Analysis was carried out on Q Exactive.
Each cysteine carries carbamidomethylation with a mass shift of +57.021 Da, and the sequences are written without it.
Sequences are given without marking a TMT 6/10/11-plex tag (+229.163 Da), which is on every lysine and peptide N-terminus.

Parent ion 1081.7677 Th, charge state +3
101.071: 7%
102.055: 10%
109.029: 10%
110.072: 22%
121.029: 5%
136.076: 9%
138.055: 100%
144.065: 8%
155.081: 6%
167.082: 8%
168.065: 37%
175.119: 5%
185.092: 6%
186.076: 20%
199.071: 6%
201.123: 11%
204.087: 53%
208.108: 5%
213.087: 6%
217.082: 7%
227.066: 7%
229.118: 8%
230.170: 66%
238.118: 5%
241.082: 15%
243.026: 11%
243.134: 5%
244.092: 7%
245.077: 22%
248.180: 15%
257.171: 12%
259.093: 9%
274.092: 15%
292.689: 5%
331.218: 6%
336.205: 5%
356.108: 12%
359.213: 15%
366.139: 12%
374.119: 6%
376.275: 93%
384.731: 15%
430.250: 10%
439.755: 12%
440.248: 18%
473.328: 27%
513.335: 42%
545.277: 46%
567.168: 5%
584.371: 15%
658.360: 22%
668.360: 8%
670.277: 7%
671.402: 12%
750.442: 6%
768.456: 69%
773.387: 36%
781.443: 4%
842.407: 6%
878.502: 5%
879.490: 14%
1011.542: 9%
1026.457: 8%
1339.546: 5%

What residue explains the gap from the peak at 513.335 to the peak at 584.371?
The gap is 71.036, which matches alanine (A), residue mass 71.037.

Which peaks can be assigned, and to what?
y1 +K	376.275
y2 +H	513.335
y2^2+	257.171
y3 +A	584.371
y3^2+	292.689
y4 +S	671.402
y4^2+	336.205
y5 +P	768.456
y5^2+	384.731
y7 +DQ	1011.542
b1 +E	359.213
b2 +A	430.250
b3 +D	545.277
b4 +I	658.360
b5 +D	773.387
y5-H2O	750.442
y6-H2O	878.502
y6-NH3	879.490
y6-H2O^2+	439.755
y6-NH3^2+	440.248
b6-H3PO4	842.407
a1	331.218
PS-H2O internal	167.082
PS internal	185.092
DI-CO internal	201.123
DE-CO internal	217.082
DE-H2O internal	227.066
DI internal	229.118
EE-H2O internal	241.082
IE internal	243.134
DQ internal	244.092
DE internal	245.077
EE internal	259.093
EED-H2O internal	356.108
EED internal	374.119
imm(Q)	101.071
imm(E)	102.055
imm(H)	110.072
tag ion	230.170

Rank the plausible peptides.
1. EADIDS[Phospho]S[Phospho]DES[Phospho]DIEEDIDQPSAHK: very high

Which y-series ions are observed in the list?
y1, y2, y3, y4, y5 and y7.